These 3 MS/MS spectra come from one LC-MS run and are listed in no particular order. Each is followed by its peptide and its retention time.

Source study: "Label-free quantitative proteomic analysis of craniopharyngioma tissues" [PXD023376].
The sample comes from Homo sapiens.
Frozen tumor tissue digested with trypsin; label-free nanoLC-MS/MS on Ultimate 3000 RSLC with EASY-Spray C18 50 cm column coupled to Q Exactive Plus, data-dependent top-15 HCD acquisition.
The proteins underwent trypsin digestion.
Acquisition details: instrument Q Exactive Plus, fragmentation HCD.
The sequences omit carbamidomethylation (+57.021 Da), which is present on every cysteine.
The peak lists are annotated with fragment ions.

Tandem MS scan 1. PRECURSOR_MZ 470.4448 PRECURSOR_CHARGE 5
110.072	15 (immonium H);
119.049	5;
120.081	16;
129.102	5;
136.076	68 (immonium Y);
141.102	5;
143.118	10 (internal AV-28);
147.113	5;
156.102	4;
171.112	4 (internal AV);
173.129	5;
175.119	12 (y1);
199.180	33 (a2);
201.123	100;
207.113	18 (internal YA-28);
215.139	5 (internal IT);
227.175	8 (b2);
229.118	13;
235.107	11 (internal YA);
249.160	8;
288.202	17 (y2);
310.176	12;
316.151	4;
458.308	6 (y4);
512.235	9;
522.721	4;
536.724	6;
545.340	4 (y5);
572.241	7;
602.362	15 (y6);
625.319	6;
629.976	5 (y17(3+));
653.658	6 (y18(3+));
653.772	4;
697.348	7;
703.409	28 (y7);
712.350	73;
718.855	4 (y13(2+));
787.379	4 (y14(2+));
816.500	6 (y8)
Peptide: LLYAVNTHCHADHITGSGLLR
Match confidence: high, 99%
RT: 57.0 min

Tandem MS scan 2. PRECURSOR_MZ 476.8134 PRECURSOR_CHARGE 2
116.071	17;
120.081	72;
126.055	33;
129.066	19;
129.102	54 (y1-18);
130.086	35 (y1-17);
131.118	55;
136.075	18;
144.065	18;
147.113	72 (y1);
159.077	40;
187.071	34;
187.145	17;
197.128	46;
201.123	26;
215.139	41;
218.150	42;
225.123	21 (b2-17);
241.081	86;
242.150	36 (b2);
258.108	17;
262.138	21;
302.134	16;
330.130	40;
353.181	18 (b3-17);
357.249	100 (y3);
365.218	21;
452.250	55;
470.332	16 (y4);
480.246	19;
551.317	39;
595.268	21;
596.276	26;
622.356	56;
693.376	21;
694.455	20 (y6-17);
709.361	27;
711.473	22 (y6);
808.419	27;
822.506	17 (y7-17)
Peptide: LQQLLPLK
Match confidence: high, 99%
RT: 81.8 min

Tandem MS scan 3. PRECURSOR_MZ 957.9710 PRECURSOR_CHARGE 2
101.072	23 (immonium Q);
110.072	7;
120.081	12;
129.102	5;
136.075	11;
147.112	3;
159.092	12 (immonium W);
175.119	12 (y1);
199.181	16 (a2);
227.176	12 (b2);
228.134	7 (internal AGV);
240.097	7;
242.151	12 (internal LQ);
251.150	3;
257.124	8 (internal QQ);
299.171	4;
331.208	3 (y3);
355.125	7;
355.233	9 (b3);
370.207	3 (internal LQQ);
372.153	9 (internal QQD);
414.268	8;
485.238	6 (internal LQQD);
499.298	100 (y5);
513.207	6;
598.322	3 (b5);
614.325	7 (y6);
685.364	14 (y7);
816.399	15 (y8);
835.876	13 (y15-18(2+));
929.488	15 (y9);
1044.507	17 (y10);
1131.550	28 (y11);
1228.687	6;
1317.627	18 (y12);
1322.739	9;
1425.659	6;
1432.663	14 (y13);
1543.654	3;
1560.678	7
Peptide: ILQQDWSDLMADPAGVR
Match confidence: high, 99%
RT: 159.3 min